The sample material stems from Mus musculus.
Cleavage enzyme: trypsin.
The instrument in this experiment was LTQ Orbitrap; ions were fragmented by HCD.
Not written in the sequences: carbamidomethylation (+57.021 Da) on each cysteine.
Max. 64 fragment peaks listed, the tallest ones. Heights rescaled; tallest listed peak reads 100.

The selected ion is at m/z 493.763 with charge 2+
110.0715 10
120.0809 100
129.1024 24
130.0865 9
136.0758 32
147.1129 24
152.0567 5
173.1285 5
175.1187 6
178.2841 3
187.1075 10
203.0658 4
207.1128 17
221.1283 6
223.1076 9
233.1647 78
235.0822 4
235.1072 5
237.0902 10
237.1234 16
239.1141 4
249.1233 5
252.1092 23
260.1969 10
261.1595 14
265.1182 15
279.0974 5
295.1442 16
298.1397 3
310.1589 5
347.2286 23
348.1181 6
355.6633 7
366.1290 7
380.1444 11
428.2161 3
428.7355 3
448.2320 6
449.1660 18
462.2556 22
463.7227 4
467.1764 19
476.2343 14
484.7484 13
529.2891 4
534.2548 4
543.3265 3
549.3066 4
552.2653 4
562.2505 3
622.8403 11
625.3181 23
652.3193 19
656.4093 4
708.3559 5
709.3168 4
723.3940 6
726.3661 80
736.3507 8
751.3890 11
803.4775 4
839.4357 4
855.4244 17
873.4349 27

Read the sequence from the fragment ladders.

Neutral mass 985.511 Da (precursor m/z 493.763, 2+).

From the C-terminus, the y series, with water plus one proton (19.018) as its origin:
y1 147.1129: +128.0951 = K
y2 260.1969: +113.0840 = L/I
y3 347.2286: +87.0317 = S
y4 462.2556: +115.0270 = D
y5 625.3181: +163.0625 = Y
y6 726.3661: +101.0480 = T
y7 873.4349: +147.0688 = F
From the last y ion to the whole peptide (MH+): 113.08 = L/I

The assignment is LFTYDSIK, and calculation gives its mass as 985.512 Da. The ladders do not distinguish L from I.

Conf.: high, 99%
What each peak is: 120.0809: imm(F), 129.1024: y1-H2O, 130.0865: y1-NH3, 136.0758: imm(Y), 147.1129: y1, 203.0658: int(DS), 221.1283: int(FT-CO), 233.1647: a2, 237.1234: int(TY-CO), 249.1233: int(FT), 260.1969: y2, 261.1595: b2, 265.1182: int(TY), 279.0974: int(YD), 347.2286: y3, 348.1181: int(YDS-H2O), 366.1290: int(YDS), 380.1444: int(TYD), 428.2161: y7-H2O 2+, 462.2556: y4, 467.1764: int(TYDS), 625.3181: y5, 708.3559: y6-H2O, 709.3168: b6-H2O, 726.3661: y6, 855.4244: y7-H2O, 873.4349: y7